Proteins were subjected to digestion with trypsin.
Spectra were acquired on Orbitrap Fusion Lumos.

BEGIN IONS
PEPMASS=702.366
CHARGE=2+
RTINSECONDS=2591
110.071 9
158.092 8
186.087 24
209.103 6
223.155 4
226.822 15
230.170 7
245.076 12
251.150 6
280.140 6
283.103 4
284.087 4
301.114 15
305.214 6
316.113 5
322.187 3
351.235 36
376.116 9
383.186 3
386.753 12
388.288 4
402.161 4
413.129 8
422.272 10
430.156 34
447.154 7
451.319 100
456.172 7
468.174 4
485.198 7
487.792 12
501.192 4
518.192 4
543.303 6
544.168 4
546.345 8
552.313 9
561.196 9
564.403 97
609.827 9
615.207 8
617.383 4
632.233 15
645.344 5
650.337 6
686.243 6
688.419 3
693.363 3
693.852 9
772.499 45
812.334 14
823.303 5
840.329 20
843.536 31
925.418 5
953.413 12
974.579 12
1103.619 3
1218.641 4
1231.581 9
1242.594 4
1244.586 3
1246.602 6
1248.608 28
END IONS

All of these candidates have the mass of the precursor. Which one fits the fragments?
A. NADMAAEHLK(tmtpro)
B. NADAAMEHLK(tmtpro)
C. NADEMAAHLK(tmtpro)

Answer C: NADEMAAHLK(tmtpro). The matched b and y ions number 11 for A, 11 for B and 19 for C.

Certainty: 0.99
Interpreted peaks:
110.071,Imm-H
158.092,a2
186.087,b2
209.103,int(AH)
223.155,int(HL-CO)
245.076,int(DE)
251.150,int(HL)
280.140,int(AAH)
283.103,b3-H2O
284.087,b3-NH3
301.114,b3
305.214,tag ion
316.113,int(ADE)
322.187,int(AHL)
376.116,int(DEM)
402.161,a4
413.129,b4-NH3
422.272,y5++
430.156,b4
447.154,int(ADEM)
451.319,y1
487.792,y6++
543.303,y7-H2O++
544.168,b5-NH3
552.313,y7++
561.196,b5
564.403,y2
609.827,y8++
615.207,b6-NH3
632.233,b6
645.344,y9++
686.243,b7-NH3
693.363,prec-H2O++
693.852,prec-NH3++
772.499,y4
812.334,a8
823.303,b8-NH3
840.329,b8
843.536,y5
925.418,a9
953.413,b9
974.579,y6
1103.619,y7
1218.641,y8